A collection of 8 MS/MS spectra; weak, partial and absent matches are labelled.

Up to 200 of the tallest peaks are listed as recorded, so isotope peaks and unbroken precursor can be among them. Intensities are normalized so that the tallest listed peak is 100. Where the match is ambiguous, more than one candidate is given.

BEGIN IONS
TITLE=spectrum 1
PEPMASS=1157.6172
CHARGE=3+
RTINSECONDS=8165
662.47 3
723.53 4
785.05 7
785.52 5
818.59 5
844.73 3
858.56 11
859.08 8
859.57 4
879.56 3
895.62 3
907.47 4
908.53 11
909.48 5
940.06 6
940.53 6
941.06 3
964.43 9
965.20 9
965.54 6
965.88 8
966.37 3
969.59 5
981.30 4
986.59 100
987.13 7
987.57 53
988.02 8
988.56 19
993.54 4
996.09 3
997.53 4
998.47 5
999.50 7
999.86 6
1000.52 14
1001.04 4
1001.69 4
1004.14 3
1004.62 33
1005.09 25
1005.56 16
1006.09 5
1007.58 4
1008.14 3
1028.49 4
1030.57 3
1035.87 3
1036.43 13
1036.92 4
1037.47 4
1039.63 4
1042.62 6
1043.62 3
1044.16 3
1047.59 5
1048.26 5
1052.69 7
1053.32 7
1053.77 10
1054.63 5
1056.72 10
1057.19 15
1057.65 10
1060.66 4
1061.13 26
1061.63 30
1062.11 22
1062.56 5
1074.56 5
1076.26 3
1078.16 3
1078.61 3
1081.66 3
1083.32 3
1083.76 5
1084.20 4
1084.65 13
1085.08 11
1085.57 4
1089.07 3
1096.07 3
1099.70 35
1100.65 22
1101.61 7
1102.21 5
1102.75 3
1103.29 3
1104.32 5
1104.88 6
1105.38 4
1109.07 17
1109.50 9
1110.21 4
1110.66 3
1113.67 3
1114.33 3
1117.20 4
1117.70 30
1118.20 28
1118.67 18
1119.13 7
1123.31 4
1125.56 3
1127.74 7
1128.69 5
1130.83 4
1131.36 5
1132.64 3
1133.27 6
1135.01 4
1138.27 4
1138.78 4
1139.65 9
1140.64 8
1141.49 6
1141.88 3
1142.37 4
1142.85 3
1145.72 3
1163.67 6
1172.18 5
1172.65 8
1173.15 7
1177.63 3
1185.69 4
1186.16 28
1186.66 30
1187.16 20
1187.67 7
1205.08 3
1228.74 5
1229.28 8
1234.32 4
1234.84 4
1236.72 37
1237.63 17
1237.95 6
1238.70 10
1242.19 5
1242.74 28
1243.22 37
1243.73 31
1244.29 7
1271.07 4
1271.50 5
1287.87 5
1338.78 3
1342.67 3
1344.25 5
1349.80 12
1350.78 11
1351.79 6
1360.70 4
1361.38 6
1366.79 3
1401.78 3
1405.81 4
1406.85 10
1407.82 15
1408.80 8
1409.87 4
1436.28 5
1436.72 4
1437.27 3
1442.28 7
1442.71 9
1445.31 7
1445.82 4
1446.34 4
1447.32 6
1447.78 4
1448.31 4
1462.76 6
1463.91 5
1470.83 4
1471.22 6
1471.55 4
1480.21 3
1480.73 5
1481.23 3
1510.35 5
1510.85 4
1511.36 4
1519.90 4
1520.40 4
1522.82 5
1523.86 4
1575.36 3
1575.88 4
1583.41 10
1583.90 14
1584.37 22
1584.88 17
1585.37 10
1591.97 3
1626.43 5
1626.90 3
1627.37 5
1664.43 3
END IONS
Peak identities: y5+ (662.47), y8+ (986.59), y9+ (1099.70), y10+ (1236.72), y11+ (1349.80), y13+ (1591.97), b4+ (1127.74), b9++ (858.56), b11++ (1004.62), b12++ (1061.13), b13++ (1117.70), b14++ (1186.16), b15++ (1242.74), b21++ (1584.37), y9+ 13C (1100.65), b4+ 13C (1128.69), y10+ 13C (1237.63), y11+ 13C (1350.78)
Assignment: [+304.2054]-FNK[+304.2054]EQQNAFYEILHLPNLTEEQR isolated at M+1 (moderate) or [+304.2054]-FNK[+304.2054]EQQN[+0.9840]AFYEILHLPNLTEEQR (very weak) or [+304.2054]-FNK[+304.2054]EQQ[+0.9840]NAFYEILHLPNLTEEQR (very weak)

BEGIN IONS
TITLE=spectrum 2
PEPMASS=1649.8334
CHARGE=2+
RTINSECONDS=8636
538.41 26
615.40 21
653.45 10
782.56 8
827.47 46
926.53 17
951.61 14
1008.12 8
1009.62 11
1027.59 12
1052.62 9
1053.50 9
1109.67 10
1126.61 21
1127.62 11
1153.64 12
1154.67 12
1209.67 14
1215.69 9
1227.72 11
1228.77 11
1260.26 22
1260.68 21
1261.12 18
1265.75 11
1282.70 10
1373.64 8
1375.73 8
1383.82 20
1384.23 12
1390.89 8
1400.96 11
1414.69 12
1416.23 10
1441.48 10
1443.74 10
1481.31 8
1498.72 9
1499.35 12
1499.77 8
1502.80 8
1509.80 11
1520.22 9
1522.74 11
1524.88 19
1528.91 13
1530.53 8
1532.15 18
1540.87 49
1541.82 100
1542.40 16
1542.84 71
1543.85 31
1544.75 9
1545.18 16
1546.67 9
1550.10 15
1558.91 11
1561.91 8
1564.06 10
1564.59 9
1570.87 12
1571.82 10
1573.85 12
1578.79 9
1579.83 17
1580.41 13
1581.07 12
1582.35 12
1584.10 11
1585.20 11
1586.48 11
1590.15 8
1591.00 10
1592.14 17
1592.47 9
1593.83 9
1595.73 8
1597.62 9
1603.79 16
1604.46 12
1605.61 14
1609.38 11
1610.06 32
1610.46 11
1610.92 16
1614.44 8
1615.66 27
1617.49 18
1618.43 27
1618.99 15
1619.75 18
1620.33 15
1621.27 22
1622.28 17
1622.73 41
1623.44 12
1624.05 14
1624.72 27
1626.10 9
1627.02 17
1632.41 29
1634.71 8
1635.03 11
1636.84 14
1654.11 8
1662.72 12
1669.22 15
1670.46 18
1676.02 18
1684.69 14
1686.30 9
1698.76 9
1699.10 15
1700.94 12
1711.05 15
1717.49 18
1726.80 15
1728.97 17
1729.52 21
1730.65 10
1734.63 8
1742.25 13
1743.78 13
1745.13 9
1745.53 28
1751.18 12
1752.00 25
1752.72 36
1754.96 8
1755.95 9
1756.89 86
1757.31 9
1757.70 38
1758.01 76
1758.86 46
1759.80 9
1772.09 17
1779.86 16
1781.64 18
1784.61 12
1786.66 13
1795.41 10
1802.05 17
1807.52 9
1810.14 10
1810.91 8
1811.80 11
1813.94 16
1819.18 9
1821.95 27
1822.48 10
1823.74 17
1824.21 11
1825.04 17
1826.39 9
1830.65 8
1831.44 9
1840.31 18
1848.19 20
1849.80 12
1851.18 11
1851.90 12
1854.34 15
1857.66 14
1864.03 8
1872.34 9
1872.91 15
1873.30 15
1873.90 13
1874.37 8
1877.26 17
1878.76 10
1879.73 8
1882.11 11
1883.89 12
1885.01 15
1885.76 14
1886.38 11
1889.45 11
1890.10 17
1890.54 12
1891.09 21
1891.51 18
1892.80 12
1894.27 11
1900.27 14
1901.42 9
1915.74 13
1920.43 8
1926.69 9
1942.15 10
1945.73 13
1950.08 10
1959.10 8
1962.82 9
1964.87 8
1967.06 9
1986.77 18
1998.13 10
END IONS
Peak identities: y2+ (538.41), y6+ (951.61), y7+ (1052.62), y8+ (1153.64), y9+ (1282.70), y10+ (1383.82), y12+ (1541.82), y14+ (1755.95), y15+ (1885.01), b2+ (615.40), b4+ (827.47), b5+ (926.53), b6+ (1027.59), b7+ (1126.61), b8+ (1227.72), b12+ (1756.89), b13+ (1813.94), b6-H2O+ (1009.62), b8-H2O+ (1209.67), b7+ 13C (1127.62)
Assignment: [+304.2054]-YFPDVTVTWEVDGTTQ[+0.9840]TTGIENSK[+304.2054] isolated at M+1 (weak) or [+304.2054]-YFPDVTVTWEVDGTTQTTGIEN[+0.9840]SK[+304.2054] isolated at M+1 (very weak)

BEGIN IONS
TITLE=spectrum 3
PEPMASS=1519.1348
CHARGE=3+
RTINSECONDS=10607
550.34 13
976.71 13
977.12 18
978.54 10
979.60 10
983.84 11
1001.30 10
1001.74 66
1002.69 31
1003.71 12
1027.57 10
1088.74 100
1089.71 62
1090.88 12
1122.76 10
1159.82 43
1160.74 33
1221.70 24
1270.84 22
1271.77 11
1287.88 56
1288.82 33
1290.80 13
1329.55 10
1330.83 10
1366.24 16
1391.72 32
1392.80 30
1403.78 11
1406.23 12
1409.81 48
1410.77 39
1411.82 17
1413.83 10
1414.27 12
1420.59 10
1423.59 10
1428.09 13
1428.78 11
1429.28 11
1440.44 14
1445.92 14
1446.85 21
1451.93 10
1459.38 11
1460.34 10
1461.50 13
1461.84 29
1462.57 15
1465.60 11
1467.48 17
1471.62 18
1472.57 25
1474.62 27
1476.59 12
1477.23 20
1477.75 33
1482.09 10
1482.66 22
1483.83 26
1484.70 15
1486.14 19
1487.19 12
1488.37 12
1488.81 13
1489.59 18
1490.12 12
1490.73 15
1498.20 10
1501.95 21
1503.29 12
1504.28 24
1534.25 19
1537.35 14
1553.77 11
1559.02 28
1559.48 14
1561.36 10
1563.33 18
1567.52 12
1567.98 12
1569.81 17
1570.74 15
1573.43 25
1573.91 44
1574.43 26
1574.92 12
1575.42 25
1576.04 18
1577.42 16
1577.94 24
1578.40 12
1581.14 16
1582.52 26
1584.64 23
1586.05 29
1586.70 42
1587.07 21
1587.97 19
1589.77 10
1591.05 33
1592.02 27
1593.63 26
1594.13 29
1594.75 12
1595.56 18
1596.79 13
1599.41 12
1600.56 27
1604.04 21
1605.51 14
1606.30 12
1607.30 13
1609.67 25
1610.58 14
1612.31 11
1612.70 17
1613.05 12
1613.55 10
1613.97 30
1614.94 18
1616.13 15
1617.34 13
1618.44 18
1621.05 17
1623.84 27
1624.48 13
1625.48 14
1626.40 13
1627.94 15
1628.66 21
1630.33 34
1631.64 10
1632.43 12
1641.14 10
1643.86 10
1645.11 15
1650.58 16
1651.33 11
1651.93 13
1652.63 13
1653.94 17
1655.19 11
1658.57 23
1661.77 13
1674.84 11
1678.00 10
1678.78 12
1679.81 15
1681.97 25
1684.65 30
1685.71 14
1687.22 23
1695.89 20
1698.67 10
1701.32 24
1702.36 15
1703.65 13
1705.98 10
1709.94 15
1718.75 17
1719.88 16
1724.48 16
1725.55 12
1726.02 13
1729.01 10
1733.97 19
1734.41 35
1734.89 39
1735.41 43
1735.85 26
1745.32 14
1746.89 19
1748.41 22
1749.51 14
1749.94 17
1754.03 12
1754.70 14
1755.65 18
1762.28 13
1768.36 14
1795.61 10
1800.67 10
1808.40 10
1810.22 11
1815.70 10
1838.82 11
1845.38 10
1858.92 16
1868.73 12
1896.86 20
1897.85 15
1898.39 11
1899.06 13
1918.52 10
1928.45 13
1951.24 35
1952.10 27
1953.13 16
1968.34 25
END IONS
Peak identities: y6+ (1001.74), y7+ (1088.74), y8+ (1159.82), y9+ (1287.88), y11+ (1501.95), y27++ (1573.43), y30++ (1724.48), b7+ (978.54), b9+ (1221.70), b11+ (1409.81), b15+ (1749.94), b28++ (1577.94), b30++ (1698.67), b31++ (1733.97), b11-H2O+ (1391.72), b12-H2O+ (1488.81), y6+ 13C (1002.69), y7+ 13C (1089.71), y8+ 13C (1160.74), y9+ 13C (1288.82), b11+ 13C (1410.77)
Assignment: [+304.2054]-SLLSTGDENSTPGDAFGEMVTSPLTQLTLQASPLQIVK[+304.2054] isolated at M+1 (weak) or [+304.2054]-SLLSTGDENSTPGDAFGEMVTSPLTQ[+0.9840]LTLQASPLQIVK[+304.2054] (very weak) or [+304.2054]-SLLSTGDEN[+0.9840]STPGDAFGEMVTSPLTQLTLQASPLQIVK[+304.2054] (very weak)
Deamidation and a 13C precursor both add about 1 Da.

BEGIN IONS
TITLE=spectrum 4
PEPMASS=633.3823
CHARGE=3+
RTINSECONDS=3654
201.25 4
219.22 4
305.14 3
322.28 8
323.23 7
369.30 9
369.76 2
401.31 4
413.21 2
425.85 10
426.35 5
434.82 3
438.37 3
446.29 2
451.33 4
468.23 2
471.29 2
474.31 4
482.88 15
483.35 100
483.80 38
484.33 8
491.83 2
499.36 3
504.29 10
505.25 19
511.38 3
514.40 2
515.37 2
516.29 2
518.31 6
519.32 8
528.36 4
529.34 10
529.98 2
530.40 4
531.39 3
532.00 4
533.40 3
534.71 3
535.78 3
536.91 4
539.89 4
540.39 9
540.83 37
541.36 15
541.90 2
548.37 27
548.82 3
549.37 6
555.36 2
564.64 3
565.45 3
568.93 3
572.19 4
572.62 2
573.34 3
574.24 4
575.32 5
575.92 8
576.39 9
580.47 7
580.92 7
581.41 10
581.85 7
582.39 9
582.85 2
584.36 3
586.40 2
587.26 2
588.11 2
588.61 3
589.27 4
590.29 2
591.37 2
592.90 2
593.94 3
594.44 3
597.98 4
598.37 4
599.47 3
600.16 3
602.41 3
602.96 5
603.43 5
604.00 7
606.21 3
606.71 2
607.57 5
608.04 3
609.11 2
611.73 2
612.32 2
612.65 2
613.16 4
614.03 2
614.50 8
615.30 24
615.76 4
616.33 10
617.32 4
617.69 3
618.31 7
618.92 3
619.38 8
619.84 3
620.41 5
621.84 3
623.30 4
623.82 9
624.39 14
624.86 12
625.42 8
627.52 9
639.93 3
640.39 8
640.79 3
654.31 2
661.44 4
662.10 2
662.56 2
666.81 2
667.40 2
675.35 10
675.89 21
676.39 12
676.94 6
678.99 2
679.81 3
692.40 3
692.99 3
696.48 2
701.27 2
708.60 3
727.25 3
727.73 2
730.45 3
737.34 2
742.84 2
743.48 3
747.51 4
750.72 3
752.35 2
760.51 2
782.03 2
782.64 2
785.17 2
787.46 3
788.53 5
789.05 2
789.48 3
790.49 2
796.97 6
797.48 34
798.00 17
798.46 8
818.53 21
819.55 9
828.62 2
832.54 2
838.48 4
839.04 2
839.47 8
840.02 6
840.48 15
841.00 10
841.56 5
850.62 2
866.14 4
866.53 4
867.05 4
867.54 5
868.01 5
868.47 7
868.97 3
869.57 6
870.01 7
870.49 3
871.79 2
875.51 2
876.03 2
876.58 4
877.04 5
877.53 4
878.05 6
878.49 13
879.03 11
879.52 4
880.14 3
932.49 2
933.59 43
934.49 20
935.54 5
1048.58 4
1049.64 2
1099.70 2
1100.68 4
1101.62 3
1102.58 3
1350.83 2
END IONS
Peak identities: y1+ (451.33), y2+ (548.37), y3+ (619.38), y4+ (747.51), y5+ (818.53), y6+ (933.59), y7+ (1048.58), y8++ (581.41), b1++ (369.30), b2+ (850.62), b2++ (425.85), b3++ (483.35), b4++ (540.83), b5++ (576.39), b7+ (1350.83), b7++ (675.89), precursor-H2O+++ (627.52), y5+ 13C (819.55), y6+ 13C (934.49), y7+ 13C (1049.64)
Assignment: [+304.2054]-K[+304.2054]LN[+0.9840]DAQAPK[+304.2054] (strong)

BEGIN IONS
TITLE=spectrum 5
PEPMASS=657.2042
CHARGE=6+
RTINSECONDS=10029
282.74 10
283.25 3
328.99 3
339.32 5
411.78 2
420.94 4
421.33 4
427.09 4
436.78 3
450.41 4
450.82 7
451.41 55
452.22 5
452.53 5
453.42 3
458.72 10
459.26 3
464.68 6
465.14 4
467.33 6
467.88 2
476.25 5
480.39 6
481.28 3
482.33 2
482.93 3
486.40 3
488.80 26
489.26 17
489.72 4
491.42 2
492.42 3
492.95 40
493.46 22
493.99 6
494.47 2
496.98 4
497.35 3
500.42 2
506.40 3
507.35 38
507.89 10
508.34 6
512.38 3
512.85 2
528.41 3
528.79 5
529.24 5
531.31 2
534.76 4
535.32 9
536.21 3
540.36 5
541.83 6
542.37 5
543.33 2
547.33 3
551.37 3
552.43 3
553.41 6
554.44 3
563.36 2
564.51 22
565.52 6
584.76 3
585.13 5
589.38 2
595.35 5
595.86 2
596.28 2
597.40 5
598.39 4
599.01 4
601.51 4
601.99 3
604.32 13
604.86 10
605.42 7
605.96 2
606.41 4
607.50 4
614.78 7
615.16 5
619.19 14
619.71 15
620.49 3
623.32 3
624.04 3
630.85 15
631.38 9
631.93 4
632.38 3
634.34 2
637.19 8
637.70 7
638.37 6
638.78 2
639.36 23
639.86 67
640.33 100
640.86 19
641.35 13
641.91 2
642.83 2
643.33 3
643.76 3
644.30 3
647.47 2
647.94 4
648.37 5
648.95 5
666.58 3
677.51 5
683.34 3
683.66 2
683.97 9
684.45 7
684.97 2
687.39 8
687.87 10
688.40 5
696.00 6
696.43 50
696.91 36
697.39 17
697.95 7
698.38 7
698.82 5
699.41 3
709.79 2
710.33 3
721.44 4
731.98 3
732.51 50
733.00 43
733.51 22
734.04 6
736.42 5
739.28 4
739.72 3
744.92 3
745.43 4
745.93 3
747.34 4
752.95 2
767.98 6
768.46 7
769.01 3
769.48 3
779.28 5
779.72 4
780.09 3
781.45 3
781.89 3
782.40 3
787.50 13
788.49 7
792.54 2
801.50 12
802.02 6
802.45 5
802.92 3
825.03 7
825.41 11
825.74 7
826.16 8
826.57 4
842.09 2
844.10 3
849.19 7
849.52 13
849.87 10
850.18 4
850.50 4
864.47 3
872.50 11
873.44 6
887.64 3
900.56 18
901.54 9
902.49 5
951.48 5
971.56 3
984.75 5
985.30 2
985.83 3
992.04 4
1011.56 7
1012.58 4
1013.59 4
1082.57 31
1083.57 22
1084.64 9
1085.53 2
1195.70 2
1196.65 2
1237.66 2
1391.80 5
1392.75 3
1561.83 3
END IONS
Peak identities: y1+ (451.41), y2+ (564.51), y2++ (282.74), y3+ (677.51), y5+ (887.64), y6+ (984.75), y6++ (492.95), y10++ (683.97), y11++ (732.51), b2+ (535.32), b4+ (721.44), b6+ (951.48), b9++ (639.86), b10++ (696.43), a2+ (507.35), y1+ 13C (452.22), b2+ 13C (536.21), y2+ 13C (565.52)
Assignment: [+304.2054]-TEADTEQQALPLPDLAEQFAPPDVAPPLLIK[+304.2054] isolated at M+2 (strong)

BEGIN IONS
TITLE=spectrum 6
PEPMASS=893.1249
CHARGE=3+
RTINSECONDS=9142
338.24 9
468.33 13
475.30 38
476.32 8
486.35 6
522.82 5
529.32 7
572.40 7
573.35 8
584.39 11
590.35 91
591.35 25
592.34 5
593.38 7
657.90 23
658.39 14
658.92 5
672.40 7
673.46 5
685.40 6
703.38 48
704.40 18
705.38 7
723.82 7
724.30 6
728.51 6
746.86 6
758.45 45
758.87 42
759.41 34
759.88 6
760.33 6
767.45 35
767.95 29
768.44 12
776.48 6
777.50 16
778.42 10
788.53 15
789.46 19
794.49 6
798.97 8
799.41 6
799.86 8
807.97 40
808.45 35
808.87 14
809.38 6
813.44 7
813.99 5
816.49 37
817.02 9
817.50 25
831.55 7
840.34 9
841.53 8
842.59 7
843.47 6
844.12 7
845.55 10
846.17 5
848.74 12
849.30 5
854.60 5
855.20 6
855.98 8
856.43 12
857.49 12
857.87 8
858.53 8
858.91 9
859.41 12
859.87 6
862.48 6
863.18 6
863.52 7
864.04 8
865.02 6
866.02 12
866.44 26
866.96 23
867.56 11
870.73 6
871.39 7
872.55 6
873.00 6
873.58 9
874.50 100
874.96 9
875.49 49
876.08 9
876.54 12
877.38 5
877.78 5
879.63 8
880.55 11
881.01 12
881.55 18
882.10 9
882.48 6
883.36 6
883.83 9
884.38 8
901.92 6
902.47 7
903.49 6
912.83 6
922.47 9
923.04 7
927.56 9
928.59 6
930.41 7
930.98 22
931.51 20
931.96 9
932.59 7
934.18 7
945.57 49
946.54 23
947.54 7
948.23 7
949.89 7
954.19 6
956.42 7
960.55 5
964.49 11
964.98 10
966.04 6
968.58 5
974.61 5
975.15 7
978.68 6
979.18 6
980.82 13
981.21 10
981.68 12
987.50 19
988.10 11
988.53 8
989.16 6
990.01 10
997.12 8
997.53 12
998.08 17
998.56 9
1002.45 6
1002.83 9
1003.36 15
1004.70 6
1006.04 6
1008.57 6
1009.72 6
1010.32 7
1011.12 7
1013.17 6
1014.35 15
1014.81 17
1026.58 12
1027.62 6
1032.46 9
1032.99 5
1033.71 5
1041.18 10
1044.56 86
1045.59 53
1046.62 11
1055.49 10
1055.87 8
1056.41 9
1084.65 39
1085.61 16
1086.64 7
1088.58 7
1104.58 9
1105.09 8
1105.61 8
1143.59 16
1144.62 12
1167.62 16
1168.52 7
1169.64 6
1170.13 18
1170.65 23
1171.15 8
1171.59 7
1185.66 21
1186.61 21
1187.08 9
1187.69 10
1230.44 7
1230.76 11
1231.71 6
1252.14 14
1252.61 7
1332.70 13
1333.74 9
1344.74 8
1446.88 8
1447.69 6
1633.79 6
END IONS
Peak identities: y2+ (338.24), y3+ (475.30), y4+ (590.35), y5+ (703.38), y6+ (816.49), y7+ (945.57), y8+ (1044.56), y9+ (1143.59), y10+ (1230.76), y11+ (1344.74), y17++ (1003.36), y19++ (1105.09), b1+ (468.33), b3+ (672.40), b5+ (874.50), b7+ (1084.65), b8+ (1185.66), b9+ (1332.70), b11++ (767.45), b12++ (817.02), b13++ (866.44), b14++ (930.98), b15++ (987.50), b18++ (1170.13), y5-H2O+ (685.40), y6-NH3+ (799.41), y7-H2O+ (927.56), y8-H2O+ (1026.58), b5-H2O+ (856.43), b8-H2O+ (1167.62), b11-H2O++ (758.45), b12-H2O++ (807.97), y3+ 13C (476.32), y4+ 13C (591.35), y5+ 13C (704.40), y7+ 13C (946.54), y8+ 13C (1045.59), b7+ 13C (1085.61), y9+ 13C (1144.62), b8-H2O+ 13C (1168.52), y10+ 13C (1231.71), b9+ 13C (1333.74)
Assignment: [+304.2054]-YGFSDPLTFNSVVELIN[+0.9840]HYR isolated at M+1 (moderate) or [+304.2054]-YGFSDPLTFN[+0.9840]SVVELIN[+0.9840]HYR (very weak)
Deamidation and a 13C precursor both add about 1 Da.

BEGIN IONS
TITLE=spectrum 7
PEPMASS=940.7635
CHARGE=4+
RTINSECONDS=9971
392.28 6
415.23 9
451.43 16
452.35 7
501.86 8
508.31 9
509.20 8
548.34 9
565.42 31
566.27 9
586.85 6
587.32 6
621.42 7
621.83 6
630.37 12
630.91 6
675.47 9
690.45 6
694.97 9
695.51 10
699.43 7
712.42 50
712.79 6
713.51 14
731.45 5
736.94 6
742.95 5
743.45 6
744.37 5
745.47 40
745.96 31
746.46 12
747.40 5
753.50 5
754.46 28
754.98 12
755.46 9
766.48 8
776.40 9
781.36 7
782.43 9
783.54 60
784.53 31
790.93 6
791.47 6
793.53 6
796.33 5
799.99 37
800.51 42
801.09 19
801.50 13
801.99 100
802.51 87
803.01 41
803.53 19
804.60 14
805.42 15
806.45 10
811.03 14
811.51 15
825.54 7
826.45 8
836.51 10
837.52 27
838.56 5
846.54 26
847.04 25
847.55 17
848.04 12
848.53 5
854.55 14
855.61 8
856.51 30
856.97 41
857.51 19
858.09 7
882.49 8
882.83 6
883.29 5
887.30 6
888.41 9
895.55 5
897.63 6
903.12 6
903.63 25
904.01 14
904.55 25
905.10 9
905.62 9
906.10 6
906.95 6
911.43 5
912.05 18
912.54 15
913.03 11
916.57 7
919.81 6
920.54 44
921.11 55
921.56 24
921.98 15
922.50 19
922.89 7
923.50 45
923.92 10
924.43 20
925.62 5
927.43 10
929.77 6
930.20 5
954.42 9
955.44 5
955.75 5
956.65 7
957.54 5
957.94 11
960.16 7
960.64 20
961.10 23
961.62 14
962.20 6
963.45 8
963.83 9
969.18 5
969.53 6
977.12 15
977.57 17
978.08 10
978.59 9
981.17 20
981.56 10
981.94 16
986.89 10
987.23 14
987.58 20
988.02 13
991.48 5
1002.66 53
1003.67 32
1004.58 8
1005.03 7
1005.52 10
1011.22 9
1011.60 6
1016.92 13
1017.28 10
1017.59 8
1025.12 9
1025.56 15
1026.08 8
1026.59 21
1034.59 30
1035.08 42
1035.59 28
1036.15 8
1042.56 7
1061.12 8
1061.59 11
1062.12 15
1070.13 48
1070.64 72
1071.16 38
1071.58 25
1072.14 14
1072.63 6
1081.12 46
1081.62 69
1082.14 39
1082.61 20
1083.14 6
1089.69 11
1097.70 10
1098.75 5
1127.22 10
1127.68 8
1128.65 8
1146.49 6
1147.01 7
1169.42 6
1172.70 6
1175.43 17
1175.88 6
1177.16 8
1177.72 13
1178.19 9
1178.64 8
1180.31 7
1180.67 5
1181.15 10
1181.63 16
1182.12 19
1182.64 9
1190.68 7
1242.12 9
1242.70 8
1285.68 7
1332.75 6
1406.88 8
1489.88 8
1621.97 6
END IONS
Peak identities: y1+ (451.43), y2+ (565.42), y3+ (712.42), y4+ (783.54), y5+ (854.55), y6+ (955.75), y7+ (1026.59), y8+ (1097.70), y13++ (799.99), y15++ (920.54), y16++ (977.12), y17++ (1034.59), y18++ (1070.13), y20++ (1177.16), b4+ (675.47), b6+ (903.63), b7+ (1002.66), b8+ (1089.69), b9+ (1190.68), b11+ (1406.88), b15++ (904.01), b16++ (960.64), b18++ (1081.12), b20++ (1181.63), y5-H2O+ (836.51), b12-H2O+ (1489.88), y2+ 13C (566.27), y4+ 13C (784.53), y5+ 13C (855.61), b7+ 13C (1003.67), y8+ 13C (1098.75)
Assignment: [+304.2054]-SGLIEVVSTSETIADIQLNSSNVAATAAFNK[+304.2054] isolated at M+1 (weak) or [+304.2054]-SGLIEVVSTSETIADIQLN[+0.9840]SSNVAATAAFNK[+304.2054] (very weak) or [+304.2054]-SGLIEVVSTSETIADIQLNSSN[+0.9840]VAATAAFNK[+304.2054] (very weak) or [+304.2054]-SGLIEVVSTSETIADIQ[+0.9840]LNSSNVAATAAFNK[+304.2054] (very weak)

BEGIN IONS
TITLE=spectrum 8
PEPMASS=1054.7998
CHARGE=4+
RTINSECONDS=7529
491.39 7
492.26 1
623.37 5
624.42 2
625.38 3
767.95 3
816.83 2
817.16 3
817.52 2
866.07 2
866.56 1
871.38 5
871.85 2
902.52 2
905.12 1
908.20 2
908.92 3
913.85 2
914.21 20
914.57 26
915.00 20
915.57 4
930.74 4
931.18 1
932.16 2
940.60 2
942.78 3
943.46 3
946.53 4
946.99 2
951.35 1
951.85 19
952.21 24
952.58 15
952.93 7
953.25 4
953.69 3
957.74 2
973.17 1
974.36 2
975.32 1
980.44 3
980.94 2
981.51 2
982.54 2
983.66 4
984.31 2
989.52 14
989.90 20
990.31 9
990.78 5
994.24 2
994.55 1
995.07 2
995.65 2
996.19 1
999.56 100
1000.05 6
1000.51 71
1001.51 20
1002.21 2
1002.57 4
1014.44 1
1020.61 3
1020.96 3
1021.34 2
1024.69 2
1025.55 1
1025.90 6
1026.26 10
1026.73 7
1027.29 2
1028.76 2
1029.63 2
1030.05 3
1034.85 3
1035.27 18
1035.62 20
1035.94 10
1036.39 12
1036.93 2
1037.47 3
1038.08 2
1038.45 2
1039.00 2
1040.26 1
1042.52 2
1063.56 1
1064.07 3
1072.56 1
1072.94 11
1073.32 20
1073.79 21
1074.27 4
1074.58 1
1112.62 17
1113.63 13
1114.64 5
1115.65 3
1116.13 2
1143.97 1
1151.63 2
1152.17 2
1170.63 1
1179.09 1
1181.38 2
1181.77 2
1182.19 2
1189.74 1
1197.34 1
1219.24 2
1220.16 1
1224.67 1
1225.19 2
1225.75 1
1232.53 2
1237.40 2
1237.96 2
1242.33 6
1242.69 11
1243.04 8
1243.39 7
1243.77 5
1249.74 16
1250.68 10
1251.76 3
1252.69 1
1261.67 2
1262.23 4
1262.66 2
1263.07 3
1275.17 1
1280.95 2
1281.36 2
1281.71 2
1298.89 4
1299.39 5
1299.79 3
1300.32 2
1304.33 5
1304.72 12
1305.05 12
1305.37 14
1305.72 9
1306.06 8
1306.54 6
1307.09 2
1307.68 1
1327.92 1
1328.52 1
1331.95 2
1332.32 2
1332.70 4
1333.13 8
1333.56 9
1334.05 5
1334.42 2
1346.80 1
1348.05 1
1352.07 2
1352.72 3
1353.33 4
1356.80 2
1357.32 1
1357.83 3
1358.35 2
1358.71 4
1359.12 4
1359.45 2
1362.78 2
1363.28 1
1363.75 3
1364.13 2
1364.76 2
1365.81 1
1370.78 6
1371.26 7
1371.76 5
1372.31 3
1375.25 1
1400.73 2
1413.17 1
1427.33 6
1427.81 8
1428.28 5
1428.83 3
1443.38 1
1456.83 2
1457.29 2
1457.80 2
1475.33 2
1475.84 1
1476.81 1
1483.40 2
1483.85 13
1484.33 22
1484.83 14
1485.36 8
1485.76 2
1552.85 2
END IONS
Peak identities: y8+ (999.56), y9+ (1112.62), y10+ (1249.74), y11+ (1362.78), b2+ (491.39), b16+++ (952.58), b17++ (1484.33), b18+++ (1035.94), y20++ or y25+++ (1243.04), b2+ 13C (492.26), y9+ 13C (1113.63), y10+ 13C (1250.68)
Assignment: [+304.2054]-ADNK[+304.2054]FN[+0.9840]K[+304.2054]EQQNAFYEILHLPNLNEEQR (very weak) or [+304.2054]-ADNK[+304.2054]FNK[+304.2054]EQ[+0.9840]QNAFYEILHLPNLNEEQR (very weak) or [+304.2054]-ADNK[+304.2054]FNK[+304.2054]EQQNAFYEILHLPNLNEEQ[+0.9840]R (very weak) or [+304.2054]-ADN[+0.9840]K[+304.2054]FNK[+304.2054]EQQNAFYEILHLPNLNEEQR (very weak)
Same sequence; the site is what is uncertain.

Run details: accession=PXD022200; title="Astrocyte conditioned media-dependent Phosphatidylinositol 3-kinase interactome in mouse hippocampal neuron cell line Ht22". The sample was sourced from Mus musculus. The sample: strain: Ht22; material: cells; extract: PI3K p85 immunoprecipitate; mixed channels: astrocyte conditioned media x3, cell-free media x3, blocking-peptide negative control. The digest was prepared with trypsin. Peptides were fragmented with CID and the spectra were recorded on Orbitrap Fusion. Low-resolution MS/MS; allow 0.5 m/z on fragment masses.